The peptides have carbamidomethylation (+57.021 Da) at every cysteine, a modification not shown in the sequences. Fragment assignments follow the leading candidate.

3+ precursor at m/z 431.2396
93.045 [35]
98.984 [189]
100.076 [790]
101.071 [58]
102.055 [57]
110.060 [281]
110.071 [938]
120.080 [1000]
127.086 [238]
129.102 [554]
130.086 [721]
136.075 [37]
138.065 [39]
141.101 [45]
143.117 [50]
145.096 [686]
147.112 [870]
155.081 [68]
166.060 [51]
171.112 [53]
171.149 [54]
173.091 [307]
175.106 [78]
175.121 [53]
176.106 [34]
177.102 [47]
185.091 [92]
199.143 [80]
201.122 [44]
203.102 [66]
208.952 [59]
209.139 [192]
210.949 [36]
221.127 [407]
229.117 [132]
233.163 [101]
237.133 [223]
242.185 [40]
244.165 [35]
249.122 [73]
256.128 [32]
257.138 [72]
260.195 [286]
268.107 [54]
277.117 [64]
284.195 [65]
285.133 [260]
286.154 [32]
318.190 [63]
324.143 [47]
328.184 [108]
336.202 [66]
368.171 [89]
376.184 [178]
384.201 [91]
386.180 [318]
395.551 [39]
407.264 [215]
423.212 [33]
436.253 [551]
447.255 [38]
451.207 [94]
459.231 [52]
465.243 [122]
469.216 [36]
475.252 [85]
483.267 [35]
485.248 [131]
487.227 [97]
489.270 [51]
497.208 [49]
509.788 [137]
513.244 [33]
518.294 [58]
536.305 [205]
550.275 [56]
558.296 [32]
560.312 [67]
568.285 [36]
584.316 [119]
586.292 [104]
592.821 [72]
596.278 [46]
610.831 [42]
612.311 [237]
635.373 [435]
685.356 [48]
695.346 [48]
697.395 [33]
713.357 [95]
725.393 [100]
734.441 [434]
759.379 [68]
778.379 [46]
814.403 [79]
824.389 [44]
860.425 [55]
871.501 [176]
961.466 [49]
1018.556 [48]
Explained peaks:
120.080,imm(F)
110.071,imm(H)
147.112,y1
130.086,y1-NH3
145.096,a2
129.102,y1-H2O
436.253,y7^2+
635.373,y5
734.441,y6
221.127,TF-CO internal
386.180,TFH internal
173.091,b2
260.195,y2
285.133,FH internal
237.133,HV internal
407.264,y3
536.305,y4
209.139,HV-CO internal
376.184,VEF internal
871.501,y7
509.788,y8^2+
229.117,VE internal
485.248,TFHV internal
465.243,HVVE internal
328.184,VVE internal
487.227,TTFH internal
185.091,TT-H2O internal
384.201,FHV internal
368.171,TFH-H2O internal
475.252,VVEF internal
199.143,VV internal
175.106,TT-CO internal
249.122,TF internal
257.138,FH-CO internal
155.081,b2-H2O
560.312,y9^2+
336.202,HVV internal
203.102,TT internal
277.117,EF internal
318.190,y5^2+
518.294,y4-H2O
102.055,imm(E)
171.149,VV-CO internal
489.270,VEFI internal
201.122,VE-CO internal
610.831,y10^2+
242.185,y2-H2O
483.267,FHVV internal
256.128,b3-H2O
Call: ATTFHVVEFIK
Certainty: 99%
Molecular formula: C62H94N14O16
Theoretical neutral mass: 1290.6972 Da
Share of listed intensity explained: 73%
Precursor neutral mass: 1290.697 Da
Order not shown by the fragments: none

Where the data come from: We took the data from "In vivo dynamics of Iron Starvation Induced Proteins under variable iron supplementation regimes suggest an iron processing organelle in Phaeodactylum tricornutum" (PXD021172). Sample from Phaeodactylum tricornutum. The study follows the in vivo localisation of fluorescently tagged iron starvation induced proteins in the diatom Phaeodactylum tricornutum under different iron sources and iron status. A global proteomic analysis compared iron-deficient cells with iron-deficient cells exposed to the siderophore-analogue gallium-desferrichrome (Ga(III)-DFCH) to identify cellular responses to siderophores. Recorded for this sample: material: cells. The protease used was trypsin. The mass spectrometer was Q Exactive Plus.